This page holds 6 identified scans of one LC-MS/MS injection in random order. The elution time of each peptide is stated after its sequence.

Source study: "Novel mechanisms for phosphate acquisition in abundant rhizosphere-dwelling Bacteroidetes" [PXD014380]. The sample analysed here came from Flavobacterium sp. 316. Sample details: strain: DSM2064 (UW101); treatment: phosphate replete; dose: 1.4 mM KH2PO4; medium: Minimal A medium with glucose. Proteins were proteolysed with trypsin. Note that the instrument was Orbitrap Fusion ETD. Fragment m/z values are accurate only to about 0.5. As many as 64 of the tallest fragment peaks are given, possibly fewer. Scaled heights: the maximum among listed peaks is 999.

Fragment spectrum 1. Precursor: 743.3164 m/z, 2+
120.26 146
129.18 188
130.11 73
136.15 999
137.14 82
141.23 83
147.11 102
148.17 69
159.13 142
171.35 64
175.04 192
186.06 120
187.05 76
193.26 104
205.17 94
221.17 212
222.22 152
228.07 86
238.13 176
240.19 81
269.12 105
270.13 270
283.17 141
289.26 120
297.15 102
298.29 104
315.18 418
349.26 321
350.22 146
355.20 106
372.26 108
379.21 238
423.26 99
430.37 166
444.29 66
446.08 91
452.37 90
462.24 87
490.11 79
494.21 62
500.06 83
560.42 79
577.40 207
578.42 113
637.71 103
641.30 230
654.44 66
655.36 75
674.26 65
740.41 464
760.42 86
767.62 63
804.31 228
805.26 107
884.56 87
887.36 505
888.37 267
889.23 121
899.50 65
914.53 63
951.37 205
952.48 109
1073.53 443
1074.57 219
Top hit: YGQWFYFDGM(ox)R [99%]
Ions assigned:
* 120.26 = Imm-F
* 159.13 = Imm-W
* 175.04 = y1+
* 193.26 = a2+
* 221.17 = b2+
* 349.26 = b3+
* 379.21 = y3+
* 494.21 = y4+
* 560.42 = y8-H2O++
* 641.30 = y5+
* 654.44 = a5+
* 804.31 = y6+
* 805.26 = y6+ M+1
* 951.37 = y7+
* 952.48 = y7+ M+1
RT: 49.1 min

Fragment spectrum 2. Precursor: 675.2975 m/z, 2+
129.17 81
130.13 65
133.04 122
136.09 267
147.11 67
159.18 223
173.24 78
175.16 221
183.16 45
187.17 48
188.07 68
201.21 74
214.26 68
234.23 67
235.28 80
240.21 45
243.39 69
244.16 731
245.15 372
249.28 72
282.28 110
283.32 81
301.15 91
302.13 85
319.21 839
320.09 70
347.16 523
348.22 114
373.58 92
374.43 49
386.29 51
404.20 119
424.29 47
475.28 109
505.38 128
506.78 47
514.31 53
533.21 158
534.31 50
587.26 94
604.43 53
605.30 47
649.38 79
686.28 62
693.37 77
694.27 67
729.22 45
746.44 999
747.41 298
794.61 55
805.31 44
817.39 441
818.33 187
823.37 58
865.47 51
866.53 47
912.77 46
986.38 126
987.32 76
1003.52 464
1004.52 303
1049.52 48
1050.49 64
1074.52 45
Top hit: C(cam)WWAPGC(cam)KER [99%]
Ions assigned:
* 133.04 = a1+
* 159.18 = Imm-W
* 175.16 = y1+
* 319.21 = a2+
* 347.16 = b2+
* 373.58 = y6++
* 505.38 = a3+
* 533.21 = b3+
* 534.31 = b3+ M+1
* 587.26 = b4-NH3+
* 649.38 = y5+
* 746.44 = y6+
* 747.41 = y6+ M+1
* 817.39 = y7+
* 818.33 = y7+ M+1
* 1003.52 = y8+
* 1004.52 = y8+ M+1
RT: 35.7 min

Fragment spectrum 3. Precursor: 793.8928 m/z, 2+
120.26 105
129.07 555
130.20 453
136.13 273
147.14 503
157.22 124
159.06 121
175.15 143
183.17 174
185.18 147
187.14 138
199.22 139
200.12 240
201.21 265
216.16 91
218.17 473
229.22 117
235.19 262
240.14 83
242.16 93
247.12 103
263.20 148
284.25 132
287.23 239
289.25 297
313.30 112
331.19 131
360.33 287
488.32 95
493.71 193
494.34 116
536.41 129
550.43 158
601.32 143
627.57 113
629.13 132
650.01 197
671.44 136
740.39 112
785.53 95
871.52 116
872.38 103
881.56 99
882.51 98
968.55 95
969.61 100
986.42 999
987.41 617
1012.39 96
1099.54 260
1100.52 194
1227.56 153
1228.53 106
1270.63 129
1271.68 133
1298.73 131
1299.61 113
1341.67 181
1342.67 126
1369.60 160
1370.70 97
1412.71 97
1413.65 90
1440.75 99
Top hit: FRYSWMDIQAAAK [99%]
Ions assigned:
* 129.07 = y1-H2O+
* 136.13 = Imm-Y
* 147.14 = y1+
* 159.06 = Imm-W
* 200.12 = y2-H2O+
* 218.17 = y2+
* 287.23 = b2-NH3+
* 289.25 = y3+
* 360.33 = y4+
* 488.32 = y5+
* 493.71 = b7++
* 550.43 = b8++
* 601.32 = y6+
* 650.01 = b10++
* 740.39 = b5+
* 871.52 = b6+
* 986.42 = b7+
* 987.41 = b7+ M+1
* 1099.54 = b8+
* 1100.52 = b8+ M+1
* 1227.56 = b9+
* 1228.53 = b9+ M+1
* 1270.63 = a10+
* 1298.73 = b10+
* 1299.61 = b10+ M+1
* 1341.67 = a11+
* 1369.60 = b11+
* 1370.70 = b11+ M+1
* 1412.71 = a12+
* 1440.75 = b12+
RT: 43.4 min

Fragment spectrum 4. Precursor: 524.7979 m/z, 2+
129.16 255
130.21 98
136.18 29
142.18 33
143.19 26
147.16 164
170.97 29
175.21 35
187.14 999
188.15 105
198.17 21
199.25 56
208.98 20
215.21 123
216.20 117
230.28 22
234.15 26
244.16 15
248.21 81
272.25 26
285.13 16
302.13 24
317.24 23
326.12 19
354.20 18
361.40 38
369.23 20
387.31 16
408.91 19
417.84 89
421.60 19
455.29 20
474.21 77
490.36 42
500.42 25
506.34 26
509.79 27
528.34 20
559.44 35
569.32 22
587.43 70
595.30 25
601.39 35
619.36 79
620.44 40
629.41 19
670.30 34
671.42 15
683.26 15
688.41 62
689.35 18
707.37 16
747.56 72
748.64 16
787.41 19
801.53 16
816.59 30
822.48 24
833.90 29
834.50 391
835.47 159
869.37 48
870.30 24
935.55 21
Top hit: TISKEEITK [99%]
Ions assigned:
* 129.16 = y1-H2O+
* 147.16 = y1+
* 187.14 = a2+
* 215.21 = b2+
* 230.28 = y2-H2O+
* 248.21 = y2+
* 302.13 = b3+
* 361.40 = y3+
* 417.84 = y7++
* 490.36 = y4+
* 559.44 = b5+
* 601.39 = y5-H2O+
* 619.36 = y5+
* 620.44 = y5+ M+1
* 688.41 = b6+
* 689.35 = b6+ M+1
* 747.56 = y6+
* 748.64 = y6+ M+1
* 801.53 = b7+
* 816.59 = y7-H2O+
* 834.50 = y7+
* 835.47 = y7+ M+1
RT: 26.7 min

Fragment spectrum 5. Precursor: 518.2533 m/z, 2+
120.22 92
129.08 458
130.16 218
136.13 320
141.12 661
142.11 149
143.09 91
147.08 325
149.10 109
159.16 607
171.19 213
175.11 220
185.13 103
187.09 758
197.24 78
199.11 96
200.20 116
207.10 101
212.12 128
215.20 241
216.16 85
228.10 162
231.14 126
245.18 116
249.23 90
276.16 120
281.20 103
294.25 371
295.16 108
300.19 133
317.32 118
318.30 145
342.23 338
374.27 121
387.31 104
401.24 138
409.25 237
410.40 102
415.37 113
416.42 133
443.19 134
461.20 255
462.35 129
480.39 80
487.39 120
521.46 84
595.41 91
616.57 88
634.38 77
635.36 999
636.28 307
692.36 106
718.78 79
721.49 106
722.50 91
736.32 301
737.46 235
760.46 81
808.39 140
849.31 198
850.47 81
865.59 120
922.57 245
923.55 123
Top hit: GEITPEDFK [99%]
Ions assigned:
* 120.22 = Imm-F
* 129.08 = y1-H2O+
* 147.08 = y1+
* 159.16 = a2+
* 187.09 = b2+
* 276.16 = y2-H2O+
* 294.25 = y2+
* 300.19 = b3+
* 318.30 = y5++
* 401.24 = b4+
* 409.25 = y3+
* 480.39 = b5-H2O+
* 635.36 = y5+
* 636.28 = y5+ M+1
* 736.32 = y6+
RT: 37.1 min

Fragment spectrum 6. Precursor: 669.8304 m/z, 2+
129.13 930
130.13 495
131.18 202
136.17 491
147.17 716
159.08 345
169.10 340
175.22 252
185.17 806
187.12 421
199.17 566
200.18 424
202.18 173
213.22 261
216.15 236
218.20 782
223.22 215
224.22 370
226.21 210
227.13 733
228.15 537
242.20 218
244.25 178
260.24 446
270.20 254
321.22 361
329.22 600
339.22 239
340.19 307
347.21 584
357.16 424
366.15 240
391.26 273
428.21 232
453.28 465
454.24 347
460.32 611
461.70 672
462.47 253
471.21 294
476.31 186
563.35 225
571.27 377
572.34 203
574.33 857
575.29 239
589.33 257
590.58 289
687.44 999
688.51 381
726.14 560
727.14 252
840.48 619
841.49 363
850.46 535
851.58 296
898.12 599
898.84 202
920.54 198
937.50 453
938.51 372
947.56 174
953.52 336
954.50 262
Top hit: EGTNSYLNIEAK [99%]
Ions assigned:
* 129.13 = y1-H2O+
* 136.17 = Imm-Y
* 147.17 = y1+
* 159.08 = a2+
* 169.10 = b2-H2O+
* 187.12 = b2+
* 218.20 = y2+
* 260.24 = a3+
* 270.20 = b3-H2O+
* 347.21 = y3+
* 460.32 = y4+
* 471.21 = b5-H2O+
* 574.33 = y5+
* 575.29 = y5+ M+1
* 687.44 = y6+
* 688.51 = y6+ M+1
* 850.46 = y7+
* 851.58 = y7+ M+1
* 920.54 = y8-NH3+
* 937.50 = y8+
RT: 38.1 min